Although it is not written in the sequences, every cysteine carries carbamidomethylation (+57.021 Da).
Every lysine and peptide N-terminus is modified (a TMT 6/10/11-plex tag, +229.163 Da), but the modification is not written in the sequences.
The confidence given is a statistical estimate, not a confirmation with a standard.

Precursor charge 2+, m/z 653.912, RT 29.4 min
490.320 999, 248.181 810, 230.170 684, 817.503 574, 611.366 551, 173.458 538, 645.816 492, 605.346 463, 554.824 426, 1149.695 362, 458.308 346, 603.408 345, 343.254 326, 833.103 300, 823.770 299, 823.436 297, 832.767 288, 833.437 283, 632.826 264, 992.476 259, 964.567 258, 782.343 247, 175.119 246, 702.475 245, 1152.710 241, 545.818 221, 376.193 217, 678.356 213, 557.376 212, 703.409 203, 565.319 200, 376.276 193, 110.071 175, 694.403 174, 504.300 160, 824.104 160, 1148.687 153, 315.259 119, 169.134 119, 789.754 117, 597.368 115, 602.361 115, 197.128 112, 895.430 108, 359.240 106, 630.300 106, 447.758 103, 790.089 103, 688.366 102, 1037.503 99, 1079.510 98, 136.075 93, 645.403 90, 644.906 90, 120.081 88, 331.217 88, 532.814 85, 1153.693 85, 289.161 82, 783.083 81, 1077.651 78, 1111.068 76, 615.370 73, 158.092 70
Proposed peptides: {"LFLVN(+0.98)NK": "55%", "LFLVNN(+0.98)K": "45%"}
Neutral mass: 1305.809 Da
Annotated peaks (first sequence):
490.32: b2
230.17: cleaved tag
817.50: b5
605.35: y3
603.41: b3
343.25: b1
964.57: y6
702.48: b4
376.28: y1
315.26: a1
645.40: parent-NH3++
644.91: parent-H2O++
120.08: F immonium

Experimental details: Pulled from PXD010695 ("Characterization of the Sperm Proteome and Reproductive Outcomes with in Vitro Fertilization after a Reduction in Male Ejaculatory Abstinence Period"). The specimen is from Homo sapiens. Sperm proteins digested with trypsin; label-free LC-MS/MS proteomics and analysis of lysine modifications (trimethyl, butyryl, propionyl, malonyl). Experimental condition: material: sperm from semen; clinical group: normal. Digestion protease: trypsin. The peptide ions were fragmented by HCD; the mass spectrometer was Orbitrap Fusion.